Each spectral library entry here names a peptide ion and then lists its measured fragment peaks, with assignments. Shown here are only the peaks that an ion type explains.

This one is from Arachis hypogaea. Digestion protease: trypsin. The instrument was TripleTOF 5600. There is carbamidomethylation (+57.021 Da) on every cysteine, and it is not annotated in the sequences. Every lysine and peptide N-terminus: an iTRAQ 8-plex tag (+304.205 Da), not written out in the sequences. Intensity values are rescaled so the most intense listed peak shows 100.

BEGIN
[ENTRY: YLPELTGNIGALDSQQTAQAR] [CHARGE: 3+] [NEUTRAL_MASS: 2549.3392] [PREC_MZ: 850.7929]
m/z	Height	label
136.074	41	Imm-Y
175.119	71	y1
229.126	33	y2-NH3
246.154	27	y2
468.278	49	b1
581.356	100	b2
674.360	25	y6
889.443	44	y8
920.542	24	b5
1004.458	49	y9
1192.645	41	b8
1245.616	35	y12
END
Certainty: near certain, 99%

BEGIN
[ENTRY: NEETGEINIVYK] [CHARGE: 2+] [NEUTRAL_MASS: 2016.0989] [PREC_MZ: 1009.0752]
m/z	Height	label
305.213	38	intact tag
419.259	29	b1
451.317	21	y1
548.301	33	b2
614.381	26	y2
826.542	23	y4
835.426	19	b5
940.581	33	y5
964.446	100	b6
1000.047	38	precursor-H2O++
1077.543	61	b7
1191.578	24	b8
1304.662	67	b9
END
Certainty: near certain, 99%

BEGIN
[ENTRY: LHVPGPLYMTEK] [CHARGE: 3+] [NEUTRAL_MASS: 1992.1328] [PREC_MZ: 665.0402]
m/z	Height	label
110.072	60	Imm-H
136.076	44	Imm-Y
278.180	36	b2++
390.300	20	a1
404.755	17	b5++
418.299	91	b1
451.311	70	y1
555.349	100	b2
580.359	19	y2
654.420	43	b3
681.420	20	y3
808.497	23	b5
812.448	21	y4
END
Certainty: near certain, 99%

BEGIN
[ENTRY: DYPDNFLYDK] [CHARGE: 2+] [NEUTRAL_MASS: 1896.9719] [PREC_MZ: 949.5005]
m/z	Height	label
451.316	100	y1
555.305	21	a2
566.344	36	y2
583.306	85	b2
795.380	51	b4
909.424	40	b5
1056.495	66	b6
1169.558	38	b7
1315.667	45	y8
1447.663	25	b9
1478.770	60	y9
END
Certainty: near certain, 99%